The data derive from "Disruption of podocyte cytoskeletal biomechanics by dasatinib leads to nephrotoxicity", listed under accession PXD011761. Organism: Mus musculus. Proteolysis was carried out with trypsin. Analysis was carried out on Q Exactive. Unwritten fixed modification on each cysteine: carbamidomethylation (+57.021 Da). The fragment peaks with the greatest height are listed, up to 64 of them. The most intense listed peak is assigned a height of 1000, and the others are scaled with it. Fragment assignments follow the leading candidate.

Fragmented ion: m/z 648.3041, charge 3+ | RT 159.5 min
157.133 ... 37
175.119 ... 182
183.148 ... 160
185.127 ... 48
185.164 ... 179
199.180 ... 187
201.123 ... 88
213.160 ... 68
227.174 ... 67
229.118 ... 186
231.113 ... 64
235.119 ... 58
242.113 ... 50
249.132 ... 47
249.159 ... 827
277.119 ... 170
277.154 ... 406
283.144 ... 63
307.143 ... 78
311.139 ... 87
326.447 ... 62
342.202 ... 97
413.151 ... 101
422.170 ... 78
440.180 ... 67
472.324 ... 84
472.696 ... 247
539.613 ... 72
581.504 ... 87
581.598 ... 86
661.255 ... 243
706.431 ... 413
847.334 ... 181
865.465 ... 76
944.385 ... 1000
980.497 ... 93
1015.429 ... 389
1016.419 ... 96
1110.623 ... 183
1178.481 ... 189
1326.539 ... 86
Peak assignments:
  307.14 y2
  661.26 y5
  847.33 y6
  944.39 y7
  472.70 y7^2
  1015.43 y8
  1178.48 y9
  277.15 b2
  249.16 a2
  185.16 internal LV-28
  199.18 internal LL-28
  201.12 internal VE-28
  213.16 internal LV
  227.17 internal LL
  229.12 internal VE
  277.12 internal EF
  283.14 internal FY-28
  311.14 internal FY
  342.20 internal LVE
  422.17 internal EFY-18
  440.18 internal EFY
Shortlist: {"YLLVEFYAPWCGHCK": "99%"}
Elemental formula: C92H127N21O22S2
Intensity explained: 70%
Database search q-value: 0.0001
Protein: Protein disulfide-isomerase (P4hb, P09103)
Protein positions: 45-59